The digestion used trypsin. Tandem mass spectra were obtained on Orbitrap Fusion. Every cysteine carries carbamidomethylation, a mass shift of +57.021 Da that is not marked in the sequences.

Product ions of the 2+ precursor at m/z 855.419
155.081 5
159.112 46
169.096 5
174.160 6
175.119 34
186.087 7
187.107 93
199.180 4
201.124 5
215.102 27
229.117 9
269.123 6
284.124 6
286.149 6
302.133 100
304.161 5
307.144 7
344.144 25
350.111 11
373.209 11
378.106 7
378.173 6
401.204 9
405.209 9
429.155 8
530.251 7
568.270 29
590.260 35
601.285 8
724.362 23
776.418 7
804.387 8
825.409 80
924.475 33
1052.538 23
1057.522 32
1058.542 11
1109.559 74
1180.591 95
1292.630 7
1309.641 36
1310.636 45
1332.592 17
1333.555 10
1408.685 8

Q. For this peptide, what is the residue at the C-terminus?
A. Arginine, symbol R.

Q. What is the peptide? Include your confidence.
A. SVDVEAGQVTGVYTER
Probability: 99%

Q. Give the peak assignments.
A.
- 302.13: b_3
- 1180.59: y_11
- 187.11: b_2
- 825.41: y_7
- 1109.56: y_10
- 159.11: a_2
- 1310.64: y_12 isotope
- 1309.64: y_12
- 175.12: y_1
- 924.48: y_8
- 568.27: y_4
- 215.10: internal-VD
- 344.14: internal-DVE
- 1052.54: y_9
- 724.36: y_6
- 373.21: a_4
- 229.12: internal-VE
- 405.21: y_3
- 401.20: b_4
- 1408.69: y_13
- 601.29: b_6
- 530.25: b_5
- 1292.63: y_12-NH3
- 186.09: internal-GQ
- 284.12: b_3-H2O
- 286.15: y_2-H2O
- 304.16: y_2
- 169.10: b_2-H2O
- 201.12: internal-VT

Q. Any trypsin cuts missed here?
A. Zero.

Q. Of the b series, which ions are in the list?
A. b2, b3, b4, b5 and b6.

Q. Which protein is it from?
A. Amino acid deaminase, putative (SPO0428, Q5LWB4, Ruegeria pomeroyi), residues 188 to 203.

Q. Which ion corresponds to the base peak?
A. The signal at m/z 302.133 is annotated b_3: the first 3 residues (SVD), charge 1+.